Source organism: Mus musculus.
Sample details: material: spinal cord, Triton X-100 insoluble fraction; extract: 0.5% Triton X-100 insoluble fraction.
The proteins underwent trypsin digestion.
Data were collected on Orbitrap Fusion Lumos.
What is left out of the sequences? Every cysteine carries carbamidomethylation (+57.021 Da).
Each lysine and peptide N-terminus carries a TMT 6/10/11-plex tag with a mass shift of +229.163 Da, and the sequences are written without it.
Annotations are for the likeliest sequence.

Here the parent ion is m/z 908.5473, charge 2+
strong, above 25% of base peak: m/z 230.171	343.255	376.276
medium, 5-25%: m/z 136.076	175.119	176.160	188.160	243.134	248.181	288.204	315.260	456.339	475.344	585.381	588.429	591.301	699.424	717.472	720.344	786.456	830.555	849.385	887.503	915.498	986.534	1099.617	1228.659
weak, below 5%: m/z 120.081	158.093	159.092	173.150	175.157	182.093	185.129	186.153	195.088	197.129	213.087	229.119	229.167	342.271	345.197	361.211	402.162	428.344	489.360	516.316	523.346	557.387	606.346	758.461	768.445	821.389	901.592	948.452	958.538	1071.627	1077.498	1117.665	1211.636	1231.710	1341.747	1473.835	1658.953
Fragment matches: 230.171 intact tag, 376.276 y(1), 343.255 b(1), 315.260 a(1), 986.534 b(7), 585.381 b(3), 915.498 b(6), 456.339 b(2), 588.429 y(3), 475.344 y(2), 1228.659 b(9), 717.472 y(4), 699.424 b(4), 786.456 b(5), 1099.617 b(8), 887.503 a(6), 830.555 y(5), 243.134 int. LE, 557.387 a(3), 901.592 y(6), 1341.747 b(10), 428.344 a(2), 185.129 int. AL, 1117.665 y(8), 958.538 a(7), 1211.636 b(9)-NH3, 1231.710 y(9), 768.445 b(5)-H2O, 402.162 int. NSEA, 1473.835 y(11), 758.461 a(5), 1071.627 a(8)
First choice: ILENSEALELVK
Reliability: near certain
Modifications: only the fixed ones | Formula: C76[13C]8H144N16[15N]2O25 | Explained intensity: 72% | Bond coverage: 11 of 11 | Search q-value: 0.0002 | Observed mass: 1815.080 Da